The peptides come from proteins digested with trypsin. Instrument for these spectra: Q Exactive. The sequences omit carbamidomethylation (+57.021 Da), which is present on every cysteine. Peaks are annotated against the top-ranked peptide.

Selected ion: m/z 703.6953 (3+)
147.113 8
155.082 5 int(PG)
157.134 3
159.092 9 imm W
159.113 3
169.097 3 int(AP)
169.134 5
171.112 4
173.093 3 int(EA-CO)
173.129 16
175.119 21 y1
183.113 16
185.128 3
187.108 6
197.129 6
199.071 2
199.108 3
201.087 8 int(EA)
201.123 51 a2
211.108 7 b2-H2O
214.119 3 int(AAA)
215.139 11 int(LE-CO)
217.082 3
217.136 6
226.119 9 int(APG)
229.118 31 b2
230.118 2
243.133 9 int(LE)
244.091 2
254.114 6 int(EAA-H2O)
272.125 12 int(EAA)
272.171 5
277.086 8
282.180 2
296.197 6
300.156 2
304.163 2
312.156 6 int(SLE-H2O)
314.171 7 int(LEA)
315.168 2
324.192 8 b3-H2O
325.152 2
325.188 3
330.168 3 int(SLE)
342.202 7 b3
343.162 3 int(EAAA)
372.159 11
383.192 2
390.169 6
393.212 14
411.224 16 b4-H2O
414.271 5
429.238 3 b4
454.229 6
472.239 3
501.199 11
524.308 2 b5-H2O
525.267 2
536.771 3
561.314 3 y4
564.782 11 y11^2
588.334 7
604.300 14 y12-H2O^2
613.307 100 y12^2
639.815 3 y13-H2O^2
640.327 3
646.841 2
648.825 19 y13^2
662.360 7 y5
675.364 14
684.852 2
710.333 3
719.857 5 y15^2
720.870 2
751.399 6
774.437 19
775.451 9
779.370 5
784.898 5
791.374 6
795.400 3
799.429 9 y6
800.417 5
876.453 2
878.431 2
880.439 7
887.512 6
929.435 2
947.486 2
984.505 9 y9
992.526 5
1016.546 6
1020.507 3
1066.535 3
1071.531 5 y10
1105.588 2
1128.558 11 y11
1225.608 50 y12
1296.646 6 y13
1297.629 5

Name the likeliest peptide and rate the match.
EVLSLEAAAPGSGGAHTWTVR
Match confidence: 99%

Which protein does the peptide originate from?
Alpha-2-macroglobulin domain-containing protein (MXAN_0813, Q1DE47), residues 651 to 671.

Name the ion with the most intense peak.
m/z 613.307 = y12^2; the last 12 residues (PGSGGAHTWTVR), charge 2+.

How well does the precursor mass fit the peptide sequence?
A theoretical m/z of 703.6956 puts the error at -0.5 ppm.